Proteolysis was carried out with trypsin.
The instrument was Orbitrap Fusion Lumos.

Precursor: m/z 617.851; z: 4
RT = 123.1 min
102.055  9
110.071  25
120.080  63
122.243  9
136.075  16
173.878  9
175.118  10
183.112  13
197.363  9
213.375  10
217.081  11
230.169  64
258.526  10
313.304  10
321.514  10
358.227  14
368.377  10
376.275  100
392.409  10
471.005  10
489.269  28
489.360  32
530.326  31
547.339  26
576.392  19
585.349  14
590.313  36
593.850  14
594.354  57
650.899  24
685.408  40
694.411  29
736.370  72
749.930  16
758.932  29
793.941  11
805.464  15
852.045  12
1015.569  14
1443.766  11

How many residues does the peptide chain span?
Peptide length = 15 residues.

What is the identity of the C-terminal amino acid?
K (lysine).

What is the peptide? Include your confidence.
{"[TMT6plex]-K[TMT6plex]ETLEQLSEFNDSLK[TMT6plex]": 0.99}

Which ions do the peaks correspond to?
102.055 (imm(E)); 120.080 (imm(F)); 217.081 (int(SE)); 230.169 (tag ion); 376.275 (y1); 489.360 (y2); 530.326 (b5++); 576.392 (y3); 585.349 (b6-H2O++); 594.354 (b6++); 650.899 (b7++); 685.408 (b8-H2O++); 694.411 (b8++); 749.930 (b9-H2O++); 758.932 (b9++); 805.464 (y5)

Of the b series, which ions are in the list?
b5, b6, b7, b8 and b9.